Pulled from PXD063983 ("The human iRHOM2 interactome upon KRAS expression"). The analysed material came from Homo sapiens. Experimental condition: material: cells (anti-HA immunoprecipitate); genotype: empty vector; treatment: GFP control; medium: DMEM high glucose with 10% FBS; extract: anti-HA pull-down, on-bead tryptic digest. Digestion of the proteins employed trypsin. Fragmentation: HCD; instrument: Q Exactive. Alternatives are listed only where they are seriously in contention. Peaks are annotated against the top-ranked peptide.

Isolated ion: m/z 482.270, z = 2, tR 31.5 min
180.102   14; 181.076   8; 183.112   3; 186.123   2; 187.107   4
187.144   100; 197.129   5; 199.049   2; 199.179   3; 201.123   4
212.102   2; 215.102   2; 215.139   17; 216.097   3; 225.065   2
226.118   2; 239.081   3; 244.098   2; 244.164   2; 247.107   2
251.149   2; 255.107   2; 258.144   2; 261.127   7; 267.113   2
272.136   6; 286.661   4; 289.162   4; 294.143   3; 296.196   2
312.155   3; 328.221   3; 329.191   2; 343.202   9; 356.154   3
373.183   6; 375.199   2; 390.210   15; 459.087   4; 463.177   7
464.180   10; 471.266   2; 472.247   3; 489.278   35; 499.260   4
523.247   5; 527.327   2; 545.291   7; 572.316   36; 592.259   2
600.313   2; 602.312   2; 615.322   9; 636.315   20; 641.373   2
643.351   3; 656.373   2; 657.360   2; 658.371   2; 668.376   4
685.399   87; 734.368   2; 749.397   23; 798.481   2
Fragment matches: int(VT-H2O) (183.112), a2 (187.144), b2-H2O (197.129), int(VT) (201.123), b2 (215.139), int(TN) (216.097), int(LM[+15.9949]) (261.127), y2-NH3 (272.136), y2 (289.162), b3 (328.221), y6-CH4SO++ (343.202), y3-NH3 (373.183), y6++ (375.199), y3 (390.210), y4-H2O (471.266), y4-NH3 (472.247), y4 (489.278), y5-CH4SO (572.316), y5 (636.315), b6-H2O (657.360), y6-CH4SO (685.399), y6 (749.397), y7-CH4SO (798.481)
Potential peptides: {"TILM[+15.9949]VTNR": "99%"}
Mods: oxidation on M4
Matched intensity: 74%
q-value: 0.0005
Protein match: Intermembrane lipid transfer protein VPS13C (VPS13C, Q709C8)